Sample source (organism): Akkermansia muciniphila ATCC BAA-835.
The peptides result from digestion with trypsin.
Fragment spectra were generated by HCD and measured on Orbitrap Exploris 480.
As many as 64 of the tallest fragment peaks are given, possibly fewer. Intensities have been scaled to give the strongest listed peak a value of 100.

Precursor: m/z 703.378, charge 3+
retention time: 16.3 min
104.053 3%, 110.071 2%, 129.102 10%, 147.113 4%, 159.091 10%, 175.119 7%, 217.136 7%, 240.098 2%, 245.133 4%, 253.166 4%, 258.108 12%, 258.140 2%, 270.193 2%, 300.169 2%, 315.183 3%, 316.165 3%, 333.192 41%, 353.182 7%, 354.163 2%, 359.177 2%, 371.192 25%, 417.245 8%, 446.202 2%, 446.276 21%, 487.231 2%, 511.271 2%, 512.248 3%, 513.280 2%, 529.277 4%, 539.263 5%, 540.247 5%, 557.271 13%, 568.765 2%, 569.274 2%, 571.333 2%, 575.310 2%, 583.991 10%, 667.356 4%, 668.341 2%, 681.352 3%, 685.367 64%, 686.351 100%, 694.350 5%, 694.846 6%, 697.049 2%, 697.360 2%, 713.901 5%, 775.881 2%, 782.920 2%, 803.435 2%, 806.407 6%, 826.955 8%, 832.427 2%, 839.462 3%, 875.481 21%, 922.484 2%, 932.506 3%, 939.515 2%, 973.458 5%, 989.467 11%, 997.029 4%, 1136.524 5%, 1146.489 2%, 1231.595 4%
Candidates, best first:
- MLNPPEPAPVKKPSSPQYK (prob. 90%)
Modifications: none
Chemical formula: C96H154N24O27S
Calculated mass: 2107.1136 Da
Matched intensity: 16%
Backbone bonds with an ion: 6 of 18
Residues whose order the peaks leave open: M1-L2, P5-E6, P7-K12, P13-Y18
Matched peaks: M immonium 104.053 | y_1-H2O 129.102 | y_1 147.113 | a_2 217.136 | b_2 245.133 | b_3 359.177 | y_16³⁺ 583.991 | y_13²⁺ 713.901 | y_7 806.407 | y_15²⁺ 826.955 | y_16²⁺ 875.481 | y_17²⁺ 932.506
Probably mixed in: LRYPENTDIER, 2+, precursor 703.36. Ions: y_1 175.119 | b_2 270.193 | y_3 417.245 | y_8 973.458 | b_8 989.467 | y_9 1136.524 | b_10 1231.595